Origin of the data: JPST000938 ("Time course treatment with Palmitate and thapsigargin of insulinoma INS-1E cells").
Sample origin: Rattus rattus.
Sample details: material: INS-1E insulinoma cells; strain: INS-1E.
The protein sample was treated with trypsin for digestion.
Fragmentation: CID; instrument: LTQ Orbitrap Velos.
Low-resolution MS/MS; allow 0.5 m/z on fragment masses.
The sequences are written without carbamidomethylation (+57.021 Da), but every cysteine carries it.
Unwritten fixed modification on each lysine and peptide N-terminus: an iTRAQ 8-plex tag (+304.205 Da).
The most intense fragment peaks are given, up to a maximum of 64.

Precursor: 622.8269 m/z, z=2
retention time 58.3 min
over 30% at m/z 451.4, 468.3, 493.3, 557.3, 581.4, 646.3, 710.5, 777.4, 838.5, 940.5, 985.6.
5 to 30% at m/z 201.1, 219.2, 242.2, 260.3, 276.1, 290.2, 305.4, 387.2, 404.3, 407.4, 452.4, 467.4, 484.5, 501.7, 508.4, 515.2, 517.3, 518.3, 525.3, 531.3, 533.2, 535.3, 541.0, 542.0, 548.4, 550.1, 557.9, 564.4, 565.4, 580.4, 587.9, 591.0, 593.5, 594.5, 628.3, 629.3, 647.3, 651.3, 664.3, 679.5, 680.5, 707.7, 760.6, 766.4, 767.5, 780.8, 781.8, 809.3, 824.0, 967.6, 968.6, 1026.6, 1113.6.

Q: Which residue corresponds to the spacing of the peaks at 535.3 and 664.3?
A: Taking the difference yields 129.0, in agreement with glutamate (E), residue mass 129.0.

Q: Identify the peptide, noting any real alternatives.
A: {"YLEQM[Oxidation]QI": "firm, 99%"}

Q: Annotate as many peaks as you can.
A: 260.3 -> y2+; 407.4 -> y3+; 535.3 -> y4+; 664.3 -> y5+; 777.4 -> y6+; 468.3 -> b1+; 581.4 -> b2+; 710.5 -> b3+; 838.5 -> b4+; 985.6 -> b5+; 1113.6 -> b6+; 242.2 -> y2-H2O+; 518.3 -> y4-NH3+; 967.6 -> b5-H2O+

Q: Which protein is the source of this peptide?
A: Amyloid beta precursor like protein 2 (Aplp2, P15943, Rattus norvegicus), residues 759 to 765.

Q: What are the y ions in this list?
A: y2, y3, y4, y5 and y6.

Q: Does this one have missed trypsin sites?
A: No missed cleavages.